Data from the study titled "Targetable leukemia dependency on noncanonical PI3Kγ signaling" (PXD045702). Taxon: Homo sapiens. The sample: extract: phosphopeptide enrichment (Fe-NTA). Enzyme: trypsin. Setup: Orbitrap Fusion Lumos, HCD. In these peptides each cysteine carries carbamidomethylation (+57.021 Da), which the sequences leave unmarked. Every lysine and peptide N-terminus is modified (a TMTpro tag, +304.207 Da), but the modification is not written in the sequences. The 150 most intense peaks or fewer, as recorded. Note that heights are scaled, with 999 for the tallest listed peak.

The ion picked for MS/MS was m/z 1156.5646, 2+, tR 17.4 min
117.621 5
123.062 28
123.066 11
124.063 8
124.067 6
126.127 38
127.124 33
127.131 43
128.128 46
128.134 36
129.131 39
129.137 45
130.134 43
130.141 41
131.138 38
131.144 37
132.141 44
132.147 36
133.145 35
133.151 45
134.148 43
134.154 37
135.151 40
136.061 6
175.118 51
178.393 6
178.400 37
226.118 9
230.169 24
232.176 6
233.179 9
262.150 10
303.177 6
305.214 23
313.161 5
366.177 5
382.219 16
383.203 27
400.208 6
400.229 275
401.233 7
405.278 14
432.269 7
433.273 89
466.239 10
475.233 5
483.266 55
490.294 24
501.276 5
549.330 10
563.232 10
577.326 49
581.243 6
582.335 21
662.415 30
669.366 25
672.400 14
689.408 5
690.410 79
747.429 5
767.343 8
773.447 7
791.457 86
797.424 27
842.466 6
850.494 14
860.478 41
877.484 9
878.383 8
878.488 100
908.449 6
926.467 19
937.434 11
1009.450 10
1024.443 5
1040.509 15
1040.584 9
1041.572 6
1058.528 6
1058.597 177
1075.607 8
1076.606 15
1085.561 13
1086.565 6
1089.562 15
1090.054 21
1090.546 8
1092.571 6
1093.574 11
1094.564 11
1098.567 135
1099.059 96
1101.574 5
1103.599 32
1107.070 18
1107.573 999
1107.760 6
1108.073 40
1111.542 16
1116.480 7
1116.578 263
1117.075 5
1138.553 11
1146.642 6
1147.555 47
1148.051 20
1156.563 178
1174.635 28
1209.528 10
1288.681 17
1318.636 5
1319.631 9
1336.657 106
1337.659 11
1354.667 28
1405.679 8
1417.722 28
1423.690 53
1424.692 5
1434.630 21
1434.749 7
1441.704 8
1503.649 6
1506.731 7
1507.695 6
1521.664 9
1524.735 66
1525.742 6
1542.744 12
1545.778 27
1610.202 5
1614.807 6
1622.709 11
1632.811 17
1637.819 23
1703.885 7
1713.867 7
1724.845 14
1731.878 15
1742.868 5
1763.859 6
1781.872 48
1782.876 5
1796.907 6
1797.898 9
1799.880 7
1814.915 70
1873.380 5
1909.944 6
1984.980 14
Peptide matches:
1. QGSITSPQANEQSVT[Phospho]PQR (99%)
Modifications: phosphorylation on T15
Calculated monoisotopic mass: 2311.1130 Da
Share of listed intensity explained: 76%
Cleavages seen: 16 of 17
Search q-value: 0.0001
Organism: Homo sapiens
Identified fragments:
| m/z | ion |
|---|---|
| 175.118 | y1 |
| 303.177 | y2 |
| 400.229 | y3 |
| 581.243 | y4 |
| 767.343 | y6 |
| 1024.443 | y8 |
| 1209.528 | y10 |
| 1434.630 | y12 |
| 1521.664 | y13 |
| 1622.709 | y14 |
| 433.273 | b1 |
| 490.294 | b2 |
| 577.326 | b3 |
| 690.410 | b4 |
| 791.457 | b5 |
| 878.488 | b6 |
| 1103.599 | b8 |
| 1174.635 | b9 |
| 1288.681 | b10 |
| 1417.722 | b11 |
| 1545.778 | b12 |
| 1632.811 | b13 |
| 1731.878 | b14 |
| 382.219 | y3-H2O |
| 383.203 | y3-NH3 |
| 483.266 | y4-H3PO4 |
| 563.232 | y4-H2O |
| 582.335 | y5-H3PO4 |
| 669.366 | y6-H3PO4 |
| 797.424 | y7-H3PO4 |
| 878.383 | y7-NH3 |
| 926.467 | y8-H3PO4 |
| 1040.509 | y9-H3PO4 |
| 1111.542 | y10-H3PO4 |
| 1336.657 | y12-H3PO4 |
| 1423.690 | y13-H3PO4 |
| 1503.649 | y13-H2O |
| 1524.735 | y14-H3PO4 |
| 1637.819 | y15-H3PO4 |
| 1724.845 | y16-H3PO4 |
| 1781.872 | y17-H3PO4 |
| 672.400 | b4-H2O |
| 773.447 | b5-H2O |
| 860.478 | b6-H2O |
| 1614.807 | b13-H2O |
| 1713.867 | b14-H2O |
| 1814.915 | b15-H3PO4 |
| 405.278 | a1 |
| 549.330 | a3 |
| 662.415 | a4 |
| 850.494 | a6 |
| 1075.607 | a8 |
| 1146.642 | a9 |
| 1703.885 | a14 |
| 1107.573 | parent-H3PO4++ |
| 1147.555 | parent-H2O++ |
| 1156.563 | parent++ |
| 226.118 | internal-PQ |
| 305.214 | intact tag |
| 126.127 | tag reporter |
| 127.124 | tag reporter |
| 127.131 | tag reporter |
| 128.128 | tag reporter |
| 128.134 | tag reporter |
| 129.131 | tag reporter |
| 129.137 | tag reporter |
| 130.134 | tag reporter |
| 130.141 | tag reporter |
| 131.138 | tag reporter |
| 131.144 | tag reporter |
| 132.141 | tag reporter |
| 132.147 | tag reporter |
| 133.145 | tag reporter |
| 133.151 | tag reporter |
| 134.148 | tag reporter |
| 134.154 | tag reporter |
| 135.151 | tag reporter |
| 401.233 | y3 M+1 |
| 1108.073 | parent-H3PO4++ M+1 |
| 1148.051 | parent-H2O++ M+1 |
| 1337.659 | y12-H3PO4 M+1 |
| 1424.692 | y13-H3PO4 M+1 |
| 1525.742 | y14-H3PO4 M+1 |
| 1782.876 | y17-H3PO4 M+1 |